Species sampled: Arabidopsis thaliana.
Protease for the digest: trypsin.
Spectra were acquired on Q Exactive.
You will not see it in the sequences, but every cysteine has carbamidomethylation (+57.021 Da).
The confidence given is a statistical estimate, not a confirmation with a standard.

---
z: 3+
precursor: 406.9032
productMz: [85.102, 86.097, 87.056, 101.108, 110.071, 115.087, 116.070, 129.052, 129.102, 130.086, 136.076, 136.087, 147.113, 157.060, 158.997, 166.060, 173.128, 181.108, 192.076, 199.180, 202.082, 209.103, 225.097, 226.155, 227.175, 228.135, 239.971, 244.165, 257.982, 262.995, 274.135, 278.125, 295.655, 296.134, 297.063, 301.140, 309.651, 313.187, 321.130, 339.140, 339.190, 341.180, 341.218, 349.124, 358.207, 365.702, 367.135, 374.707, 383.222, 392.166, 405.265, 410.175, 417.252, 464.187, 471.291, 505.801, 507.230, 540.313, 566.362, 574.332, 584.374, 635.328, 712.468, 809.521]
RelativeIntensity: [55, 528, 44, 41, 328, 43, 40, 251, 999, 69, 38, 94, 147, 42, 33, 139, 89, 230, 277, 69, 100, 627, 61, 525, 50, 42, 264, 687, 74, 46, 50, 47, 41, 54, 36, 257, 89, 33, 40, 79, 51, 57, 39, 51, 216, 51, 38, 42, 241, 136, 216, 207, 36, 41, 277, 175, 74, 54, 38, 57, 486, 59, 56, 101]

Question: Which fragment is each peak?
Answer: 147.113 = y1 +K, 244.165 = y2 +P, 358.207 = y3 +N, 471.291 = y4 +I, 584.374 = y5 +I, 712.468 = y6 +K, 809.521 = y7 +P, 405.265 = y7++, 505.801 = y9++ +SN, 574.332 = y10++ +H, 383.222 = y10+++, 209.103 = b2 +AH, 296.134 = b3 +S, 410.175 = b4 +N, 507.230 = b5 +P, 635.328 = b6 +K, 374.707 = b7++ +I, 129.102 = y1-H2O, 130.086 = y1-NH3, 226.155 = y2-H2O, 341.180 = y3-NH3, 278.125 = b3-H2O, 392.166 = b4-H2O, 309.651 = b6-NH3++, 365.702 = b7-H2O++, 181.108 = a2, 199.180 = internal-II-CO, 202.082 = internal-SN, 225.097 = internal-HS, 227.175 = internal-II, 228.135 = internal-IN, 321.130 = internal-HSN-H2O, 339.140 = internal-HSN, 341.218 = internal-IIN, 566.362 = internal-PKIIN, 86.097 = L/I immonium, 87.056 = N immonium, 101.108 = K immonium, 110.071 = H immonium

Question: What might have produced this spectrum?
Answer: AHSNPKIINPK, very strong